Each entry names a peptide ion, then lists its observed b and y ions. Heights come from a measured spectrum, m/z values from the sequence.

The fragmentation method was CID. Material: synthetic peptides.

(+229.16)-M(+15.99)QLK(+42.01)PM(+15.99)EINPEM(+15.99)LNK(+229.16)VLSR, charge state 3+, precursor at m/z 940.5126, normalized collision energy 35
375.235 = 120 y3
377.206 = 140 b1
394.731 = 50 b4(2+)
416.284 = 70 y5(2+)
443.257 = 50 b5(2+)
473.306 = 130 y6(2+)
474.303 = 100 y4
505.264 = 110 b2
529.848 = 100 y7(2+)
581.296 = 30 b7(2+)
603.366 = 230 y8(2+)
618.348 = 220 b3
637.838 = 50 b8(2+)
667.887 = 80 y9(2+)
694.859 = 30 b9(2+)
716.413 = 690 y10(2+)
743.386 = 50 b10(2+)
773.435 = 230 y11(2+)
788.454 = 1000 b4
829.977 = 610 y12(2+)
831.561 = 170 y5
881.425 = 120 b12(2+)
894.498 = 170 y13(2+)
945.604 = 50 y6
968.016 = 60 y14(2+)
1016.542 = 800 y15(2+)
1032.542 = 50 b6
1058.688 = 80 y7
1101.595 = 400 y16(2+)
1158.137 = 240 y17(2+)
1161.585 = 150 b7
1173.617 = 100 b15(2+)
1205.724 = 60 y8
1222.166 = 120 y18(2+)
1223.151 = 310 b16(2+)
1274.669 = 140 b8
1279.693 = 150 b17(2+)
1323.209 = 90 b18(2+)
1334.766 = 80 y9
1388.712 = 150 b9
1431.819 = 230 y10
1545.862 = 140 y11
1614.807 = 40 b11
1658.946 = 20 y12

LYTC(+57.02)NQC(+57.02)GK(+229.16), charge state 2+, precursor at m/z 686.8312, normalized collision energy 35
277.155 = 40 b2
361.197 = 20 y4(2+)
376.276 = 130 y1
378.202 = 40 b3
418.218 = 90 y5(2+)
433.297 = 350 y2
498.234 = 150 y6(2+)
538.233 = 30 b4
548.758 = 1000 y7(2+)
593.328 = 580 y3
630.289 = 130 y8(2+)
652.276 = 100 b5
721.386 = 200 y4
780.334 = 90 b6
835.429 = 250 y5
940.365 = 60 b7
995.460 = 100 y6
997.387 = 30 b8
1096.508 = 110 y7

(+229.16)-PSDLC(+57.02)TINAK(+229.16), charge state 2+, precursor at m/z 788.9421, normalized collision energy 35
376.276 = 170 y1
414.255 = 60 b2
447.313 = 240 y2
529.282 = 1000 b3
561.356 = 240 y3
642.366 = 130 b4
674.440 = 150 y4
775.488 = 140 y5
802.397 = 90 b5
903.444 = 140 b6
935.518 = 200 y6
1016.528 = 160 b7
1048.602 = 920 y7
1130.571 = 130 b8
1163.629 = 60 y8
1201.608 = 120 b9
1250.661 = 40 y9

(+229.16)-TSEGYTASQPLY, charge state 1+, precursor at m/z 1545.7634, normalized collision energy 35
547.292 = 60 b3
604.314 = 40 b4
767.377 = 120 b5
868.425 = 150 b6
939.462 = 230 b7
1026.494 = 230 b8
1154.553 = 1000 b9
1215.553 = 10 y11
1251.605 = 60 b10
1364.690 = 330 b11

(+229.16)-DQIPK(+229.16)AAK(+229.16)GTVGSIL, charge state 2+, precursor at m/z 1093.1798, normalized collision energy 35
345.197 = 202 b1
473.256 = 79 b2
488.308 = 11 y5
502.321 = 11 y8(2+)
573.358 = 34 y10(2+)
586.340 = 79 b3
591.866 = 11 b7(2+)
646.377 = 101 y7
683.393 = 22 b4
751.987 = 45 y11(2+)
770.495 = 214 b8(2+)
799.006 = 56 b9(2+)
800.514 = 146 y12(2+)
849.529 = 112 b10(2+)
857.056 = 90 y13(2+)
899.064 = 146 b11(2+)
921.085 = 697 y14(2+)
927.574 = 180 b12(2+)
971.090 = 270 b13(2+)
1003.635 = 101 y8
1027.632 = 1000 b14(2+)
1040.651 = 360 b5
1074.672 = 528 y9
1111.688 = 45 b6
1145.709 = 45 y10
1182.725 = 45 b7
1502.967 = 11 y11
1539.983 = 45 b8
1597.004 = 22 b9
1600.020 = 146 y12
1713.104 = 22 y13
1797.120 = 22 b11
1841.162 = 79 y14

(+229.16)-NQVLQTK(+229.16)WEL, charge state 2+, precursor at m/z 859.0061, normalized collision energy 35
344.213 = 120 b1
472.272 = 290 b2
571.340 = 310 b3
573.840 = 20 y7(2+)
623.374 = 20 y8(2+)
635.898 = 580 b7(2+)
684.424 = 240 b4
728.937 = 400 b8(2+)
793.459 = 1000 b9(2+)
804.482 = 170 y4
812.483 = 230 b5
905.529 = 240 y5
913.530 = 90 b6
1033.588 = 210 y6
1146.672 = 370 y7
1245.740 = 150 y8
1270.788 = 20 b7
1373.799 = 80 y9

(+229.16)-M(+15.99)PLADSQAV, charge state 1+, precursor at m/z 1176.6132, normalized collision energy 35
377.206 = 125 b1
474.258 = 14 b2
587.342 = 97 b3
590.278 = 28 y6
658.380 = 278 b4
773.406 = 972 b5
800.415 = 861 y8
860.439 = 194 b6
988.497 = 806 b7
1059.534 = 1000 b8

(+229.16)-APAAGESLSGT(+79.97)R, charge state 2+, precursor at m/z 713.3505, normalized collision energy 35
301.207 = 1000 b1
356.133 = 130 y2
398.260 = 60 b2
413.154 = 20 y3
415.176 = 10 y7(2+)
443.687 = 10 y8(2+)
469.297 = 180 b3
479.206 = 20 y9(2+)
500.186 = 90 y4
514.724 = 140 y10(2+)
540.334 = 190 b4
563.250 = 120 y11(2+)
597.356 = 130 b5
613.271 = 80 y5
700.303 = 230 y6
726.398 = 570 b6
813.430 = 150 b7
829.345 = 30 y7
886.367 = 100 y8
926.514 = 330 b8
957.404 = 80 y9
1013.547 = 130 b9
1028.441 = 660 y10
1070.568 = 100 b10
1125.494 = 720 y11
1251.582 = 60 b11

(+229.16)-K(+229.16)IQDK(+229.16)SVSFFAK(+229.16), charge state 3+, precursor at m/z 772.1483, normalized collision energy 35
376.276 = 174 y1
414.744 = 33 y5(2+)
447.313 = 65 y2
472.302 = 65 b4(2+)
587.428 = 87 b1
594.381 = 87 y3
650.931 = 109 b5(2+)
686.424 = 1000 y8(2+)
694.447 = 185 b6(2+)
700.512 = 65 b2
741.450 = 185 y4
743.982 = 283 b7(2+)
787.498 = 98 b8(2+)
807.966 = 22 y10(2+)
828.571 = 228 b3
861.032 = 87 b9(2+)
864.508 = 98 y11(2+)
927.550 = 43 y6
934.566 = 120 b10(2+)
943.598 = 457 b4
970.085 = 43 b11(2+)
1014.582 = 43 y7
1371.840 = 43 y8
1387.888 = 65 b6

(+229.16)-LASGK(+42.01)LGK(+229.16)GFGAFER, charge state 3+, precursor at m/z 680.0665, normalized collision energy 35
304.162 = 20 y2
343.254 = 180 b1
364.729 = 20 b5(2+)
414.291 = 130 b2
451.230 = 20 y3
501.323 = 70 b3
522.267 = 30 y4
558.345 = 40 b4
570.822 = 60 y8(2+)
579.289 = 80 y5
599.333 = 190 y9(2+)
628.411 = 410 b8(2+)
655.875 = 160 y10(2+)
656.921 = 190 b9(2+)
726.357 = 30 y6
728.450 = 200 b5
730.456 = 210 b10(2+)
740.927 = 50 y11(2+)
758.966 = 200 b11(2+)
769.438 = 140 y12(2+)
783.378 = 170 y7
794.485 = 420 b12(2+)
812.954 = 430 y13(2+)
841.534 = 120 b6
848.473 = 930 y14(2+)
868.019 = 310 b13(2+)
898.556 = 50 b7
932.540 = 1000 b14(2+)
1140.636 = 10 y8
1197.658 = 40 y9
1310.742 = 30 y10
1537.869 = 10 y12